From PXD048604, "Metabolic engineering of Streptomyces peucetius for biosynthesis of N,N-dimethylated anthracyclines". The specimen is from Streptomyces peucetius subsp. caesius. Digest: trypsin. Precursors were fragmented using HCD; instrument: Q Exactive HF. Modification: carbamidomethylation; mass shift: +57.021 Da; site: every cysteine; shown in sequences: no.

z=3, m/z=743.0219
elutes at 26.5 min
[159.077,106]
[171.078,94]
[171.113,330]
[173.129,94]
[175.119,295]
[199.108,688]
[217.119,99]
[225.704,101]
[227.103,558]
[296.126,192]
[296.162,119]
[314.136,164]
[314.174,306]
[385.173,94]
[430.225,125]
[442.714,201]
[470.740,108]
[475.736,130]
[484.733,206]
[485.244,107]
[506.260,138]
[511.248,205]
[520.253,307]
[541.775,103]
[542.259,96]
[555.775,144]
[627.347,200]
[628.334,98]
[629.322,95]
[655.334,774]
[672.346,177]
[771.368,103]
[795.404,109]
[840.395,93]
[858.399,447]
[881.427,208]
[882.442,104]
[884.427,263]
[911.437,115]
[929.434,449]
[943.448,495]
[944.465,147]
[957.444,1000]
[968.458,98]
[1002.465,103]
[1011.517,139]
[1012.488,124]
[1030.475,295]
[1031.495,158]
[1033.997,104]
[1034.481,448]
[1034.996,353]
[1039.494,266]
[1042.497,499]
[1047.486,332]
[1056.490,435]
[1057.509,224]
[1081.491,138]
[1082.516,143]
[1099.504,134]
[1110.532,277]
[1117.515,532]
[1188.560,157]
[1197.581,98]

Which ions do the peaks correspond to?
217.119: y2
314.174: y3
771.368: y7
858.399: y8
929.434: y9
1030.475: y10
1117.515: y11
1188.560: y12
430.225: b3
655.334: b6
881.427: b8
968.458: b9
484.733: b9++
1039.494: b10
520.253: b10++
1110.532: b11
555.775: b11++
1197.581: b12
957.444: b19++
1056.490: b21++
199.108: y2-H2O
296.162: y3-H2O
840.395: y8-H2O
911.437: y9-H2O
1012.488: y10-H2O
1099.504: y11-H2O
475.736: b9-H2O++
511.248: b10-H2O++
1047.486: b21-H2O++
159.077: internal SA
227.103: internal PE
296.126: internal PES-H2O
314.136: internal PES
385.173: internal APES

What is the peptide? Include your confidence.
1. LCRGPAPESAASTASDRGEPTP (0.99)

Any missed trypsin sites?
No cut occurred after R3 and R17, so the count is 2.